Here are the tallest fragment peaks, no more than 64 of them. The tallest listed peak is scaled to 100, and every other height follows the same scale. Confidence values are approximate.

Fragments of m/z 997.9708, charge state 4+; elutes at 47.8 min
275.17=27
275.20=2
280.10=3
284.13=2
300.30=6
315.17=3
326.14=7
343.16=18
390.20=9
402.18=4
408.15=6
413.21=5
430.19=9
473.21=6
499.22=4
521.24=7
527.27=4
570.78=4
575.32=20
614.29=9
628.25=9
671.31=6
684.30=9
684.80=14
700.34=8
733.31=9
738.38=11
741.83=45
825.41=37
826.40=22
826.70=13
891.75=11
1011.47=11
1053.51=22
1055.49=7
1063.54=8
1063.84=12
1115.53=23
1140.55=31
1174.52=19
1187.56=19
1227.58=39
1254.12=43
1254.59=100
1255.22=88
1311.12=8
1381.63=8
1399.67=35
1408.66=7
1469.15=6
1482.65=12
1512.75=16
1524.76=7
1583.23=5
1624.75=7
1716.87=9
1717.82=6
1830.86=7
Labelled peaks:
275.17 y3+
315.17 a3+
326.14 b3-NH3+
343.16 b3+
390.20 y4+
413.21 y8++
430.19 b4+
499.22 b5-H2O+
521.24 b10-H2O++
527.27 y10++
570.78 y11++
575.32 y6+
614.29 y12++
628.25 b6-H2O+
684.80 b13++
700.34 y14++
733.31 b14-NH3++
738.38 y7+
741.83 b14++
825.41 y8+
1011.47 b20++
1053.51 y10+
1055.49 b31+++
1140.55 y11+
1174.52 b11+
1227.58 y12+
1254.12 y25++
1254.59 y37+++
1311.12 y26++
1381.63 b27++
1399.67 y14+
1482.65 b14+
1512.75 y15+
1716.87 y17+
1830.86 y18+
First choice: NIDSSEGVEKDGHNPTGNGLHNGFLTASSLDSYGKDGAK
Conf.: secure
Mass error: +1.8 ppm
Intensity explained: 69%
Precursor neutral mass: 3987.854 Da

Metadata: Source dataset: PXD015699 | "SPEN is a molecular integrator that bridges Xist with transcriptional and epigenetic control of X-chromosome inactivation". The sample was prepared from Mus musculus. Proteins were digested with trypsin. The measurements used Q Exactive HF-X as the mass spectrometer and HCD for fragmentation.